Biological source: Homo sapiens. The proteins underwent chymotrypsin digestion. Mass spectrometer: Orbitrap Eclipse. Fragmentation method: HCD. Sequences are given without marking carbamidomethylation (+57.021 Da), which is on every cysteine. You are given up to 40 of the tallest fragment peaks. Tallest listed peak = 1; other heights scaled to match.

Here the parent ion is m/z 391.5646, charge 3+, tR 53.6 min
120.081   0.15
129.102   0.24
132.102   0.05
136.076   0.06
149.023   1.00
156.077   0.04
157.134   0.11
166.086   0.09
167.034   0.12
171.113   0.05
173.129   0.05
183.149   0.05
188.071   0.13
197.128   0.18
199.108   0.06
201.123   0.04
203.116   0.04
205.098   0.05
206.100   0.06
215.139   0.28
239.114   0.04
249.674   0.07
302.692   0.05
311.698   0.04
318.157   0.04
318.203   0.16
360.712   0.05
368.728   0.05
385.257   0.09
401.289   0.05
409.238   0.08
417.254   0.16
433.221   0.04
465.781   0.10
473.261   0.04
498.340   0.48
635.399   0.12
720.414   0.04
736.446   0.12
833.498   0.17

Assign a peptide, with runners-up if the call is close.
ELPPTHPIRL [0.99]

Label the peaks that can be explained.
{"132.102": "y1", "401.289": "y3", "498.340": "y4", "249.674": "y4 2+", "635.399": "y5", "318.203": "y5 2+", "736.446": "y6", "368.728": "y6 2+", "833.498": "y7", "417.254": "y7 2+", "465.781": "y8 2+", "215.139": "a2", "433.221": "int PPTH"}

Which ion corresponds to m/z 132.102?
For m/z 132.102, the assignment is y1: the last residue (L), charge 1+.